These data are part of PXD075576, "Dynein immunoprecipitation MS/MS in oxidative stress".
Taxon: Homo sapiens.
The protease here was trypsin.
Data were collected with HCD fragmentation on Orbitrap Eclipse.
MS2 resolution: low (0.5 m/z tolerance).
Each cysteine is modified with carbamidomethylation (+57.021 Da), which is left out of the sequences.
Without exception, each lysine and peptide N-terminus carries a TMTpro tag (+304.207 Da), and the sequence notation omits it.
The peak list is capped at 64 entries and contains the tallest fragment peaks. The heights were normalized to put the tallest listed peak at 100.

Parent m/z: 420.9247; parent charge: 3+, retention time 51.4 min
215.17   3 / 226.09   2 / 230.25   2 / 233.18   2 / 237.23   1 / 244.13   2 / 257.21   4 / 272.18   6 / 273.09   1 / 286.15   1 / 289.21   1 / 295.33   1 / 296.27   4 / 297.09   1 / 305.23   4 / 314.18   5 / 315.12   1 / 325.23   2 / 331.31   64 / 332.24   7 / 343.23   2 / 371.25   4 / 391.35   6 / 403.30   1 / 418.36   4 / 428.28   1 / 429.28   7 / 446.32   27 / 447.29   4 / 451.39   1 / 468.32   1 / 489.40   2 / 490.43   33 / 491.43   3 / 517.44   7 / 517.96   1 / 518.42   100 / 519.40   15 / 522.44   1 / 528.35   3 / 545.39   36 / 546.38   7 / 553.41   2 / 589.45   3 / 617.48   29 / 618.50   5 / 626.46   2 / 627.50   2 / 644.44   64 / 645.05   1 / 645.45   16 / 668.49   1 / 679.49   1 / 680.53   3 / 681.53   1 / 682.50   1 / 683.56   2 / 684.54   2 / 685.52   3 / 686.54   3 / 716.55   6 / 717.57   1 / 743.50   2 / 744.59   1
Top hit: NVVVVDGVR
Confidence: fairly confident
Modified residues: only the fixed ones | Intensity explained: 77% | From protein: Trifunctional enzyme subunit beta, mitochondrial (HADHB, P55084) | Species: Homo sapiens | Order not shown by the fragments: N1-V2, G7-R9
Assignments:
215.17   3 (?) / 226.09   2 (?) / 230.25   2 (?) / 233.18   2 (?) / 237.23   1 (?) / 244.13   2 (?) / 257.21   4 (y2-NH3) / 272.18   6 (?) / 273.09   1 (?) / 286.15   1 (?) / 289.21   1 (?) / 295.33   1 (?) / 296.27   4 (?) / 297.09   1 (?) / 305.23   4 (?) / 314.18   5 (?) / 315.12   1 (?) / 325.23   2 (?) / 331.31   64 (y3) / 332.24   7 (?) / 343.23   2 (?) / 371.25   4 (?) / 391.35   6 (a1) / 403.30   1 (?) / 418.36   4 (?) / 428.28   1 (?) / 429.28   7 (?) / 446.32   27 (y4) / 447.29   4 (y4 isotope) / 451.39   1 (?) / 468.32   1 (?) / 489.40   2 (?) / 490.43   33 (a2) / 491.43   3 (?) / 517.44   7 (?) / 517.96   1 (?) / 518.42   100 (b2) / 519.40   15 (b2 isotope) / 522.44   1 (?) / 528.35   3 (?) / 545.39   36 (y5) / 546.38   7 (y5 isotope) / 553.41   2 (?) / 589.45   3 (a3) / 617.48   29 (b3) / 618.50   5 (b3 isotope) / 626.46   2 (y6-H2O) / 627.50   2 (?) / 644.44   64 (y6) / 645.05   1 (?) / 645.45   16 (?) / 668.49   1 (?) / 679.49   1 (?) / 680.53   3 (?) / 681.53   1 (?) / 682.50   1 (?) / 683.56   2 (?) / 684.54   2 (?) / 685.52   3 (?) / 686.54   3 (?) / 716.55   6 (b4) / 717.57   1 (b4 isotope) / 743.50   2 (y7) / 744.59   1 (y7 isotope)